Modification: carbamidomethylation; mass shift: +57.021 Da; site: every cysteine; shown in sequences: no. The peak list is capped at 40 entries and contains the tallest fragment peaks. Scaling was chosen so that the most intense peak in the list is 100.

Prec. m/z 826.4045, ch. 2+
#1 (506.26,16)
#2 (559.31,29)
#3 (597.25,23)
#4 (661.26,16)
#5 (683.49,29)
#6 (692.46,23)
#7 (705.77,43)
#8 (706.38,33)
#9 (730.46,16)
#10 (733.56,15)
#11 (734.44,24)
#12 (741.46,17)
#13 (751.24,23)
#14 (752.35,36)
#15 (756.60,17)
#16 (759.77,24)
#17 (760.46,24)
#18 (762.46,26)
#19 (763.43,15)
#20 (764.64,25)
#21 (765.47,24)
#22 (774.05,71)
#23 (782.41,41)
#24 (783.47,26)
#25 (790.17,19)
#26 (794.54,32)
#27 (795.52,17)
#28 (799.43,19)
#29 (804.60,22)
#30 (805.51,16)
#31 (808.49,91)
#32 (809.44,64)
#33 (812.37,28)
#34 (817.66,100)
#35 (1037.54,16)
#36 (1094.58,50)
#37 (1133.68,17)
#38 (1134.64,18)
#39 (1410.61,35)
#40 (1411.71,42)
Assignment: LQPVHSPSSSLSYYS, 65%; or other, 35%
Precursor neutral mass: 1650.794 Da
Peak labels: precursor-18^2+ 817.66, b14^2+ 774.05, y13^2+ 705.77, y13 1410.61, b13^2+ 692.46, b11 1133.68, b7-18 741.46

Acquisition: Recorded for this sample: run type: standard; material: synthetic tryptic peptide pool. How were the spectra acquired? On Orbitrap Fusion ETD, using CID. Fragment tolerance: 0.5 m/z. No biological sample was used; the peptides were synthesised.